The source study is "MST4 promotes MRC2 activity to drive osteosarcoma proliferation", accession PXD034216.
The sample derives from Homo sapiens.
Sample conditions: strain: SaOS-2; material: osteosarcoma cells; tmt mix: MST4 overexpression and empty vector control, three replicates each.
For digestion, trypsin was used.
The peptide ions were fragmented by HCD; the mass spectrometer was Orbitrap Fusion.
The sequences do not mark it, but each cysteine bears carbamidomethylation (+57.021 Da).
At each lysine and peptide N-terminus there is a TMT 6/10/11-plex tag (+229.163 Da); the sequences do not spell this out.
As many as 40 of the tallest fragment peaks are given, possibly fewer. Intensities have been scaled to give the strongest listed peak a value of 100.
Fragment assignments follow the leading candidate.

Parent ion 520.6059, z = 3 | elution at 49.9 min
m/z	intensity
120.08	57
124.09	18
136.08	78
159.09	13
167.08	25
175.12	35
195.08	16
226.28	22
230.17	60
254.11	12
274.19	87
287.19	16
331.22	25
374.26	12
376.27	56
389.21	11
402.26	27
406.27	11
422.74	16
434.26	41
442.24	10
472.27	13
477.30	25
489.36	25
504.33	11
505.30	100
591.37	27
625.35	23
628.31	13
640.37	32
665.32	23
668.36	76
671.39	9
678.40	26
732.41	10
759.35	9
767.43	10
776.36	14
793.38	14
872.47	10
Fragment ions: 175.12 (y1); 274.19 (y2); 389.21 (y3); 665.32 (y5); 793.38 (y6); 287.19 (b1); 434.26 (b2); 505.30 (b3); 668.36 (b4); 767.43 (b5); 776.36 (y6-NH3); 628.31 (y10-H2O++); 406.27 (a2); 477.30 (a3); 640.37 (a4); 120.08 (immonium F); 136.08 (immonium Y); 230.17 (cleaved tag)
Interpretation: GFAYVQFEDVR
Confidence: very strong, 99%
Elemental formula: C70[13C]4H107N16[15N]O20; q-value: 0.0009; Precursor neutral mass: 1558.796 Da; Order not shown by the fragments: F7-E8